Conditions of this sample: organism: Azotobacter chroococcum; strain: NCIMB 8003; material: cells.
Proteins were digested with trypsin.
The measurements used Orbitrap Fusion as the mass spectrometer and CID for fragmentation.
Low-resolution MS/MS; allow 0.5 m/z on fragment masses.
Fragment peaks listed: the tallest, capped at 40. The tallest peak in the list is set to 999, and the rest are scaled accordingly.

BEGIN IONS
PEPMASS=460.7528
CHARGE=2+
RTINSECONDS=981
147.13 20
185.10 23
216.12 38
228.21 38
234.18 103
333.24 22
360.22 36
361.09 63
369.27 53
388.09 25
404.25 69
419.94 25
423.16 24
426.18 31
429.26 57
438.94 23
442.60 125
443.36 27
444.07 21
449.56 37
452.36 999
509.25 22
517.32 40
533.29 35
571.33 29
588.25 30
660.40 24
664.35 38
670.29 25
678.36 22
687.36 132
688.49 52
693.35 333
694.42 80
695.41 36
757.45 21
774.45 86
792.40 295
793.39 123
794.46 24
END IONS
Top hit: KVC[Carbamidomethyl]EAVSK, 99%
Mods: carbamidomethylation on C3
Chemical formula: C38H69N11O13S
Theoretical neutral mass: 919.4797 Da
Explained intensity: 49%
Neutral mass: 919.491 Da
Stretches of unproven order: none
Annotated peaks:
y(1)	147.13
y(2)-H2O	216.12
b(2)	228.21
y(2)	234.18
y(3)	333.24
a(3)	360.22
y(4)	404.25
b(4)	517.32
y(5)	533.29
b(5)-NH3	571.33
b(5)	588.25
b(6)-NH3	670.29
b(6)	687.36
b(6)+i	688.49
y(6)	693.35
y(6)+i	694.42
b(7)-NH3	757.45
b(7)	774.45
y(7)	792.40
y(7)+i	793.39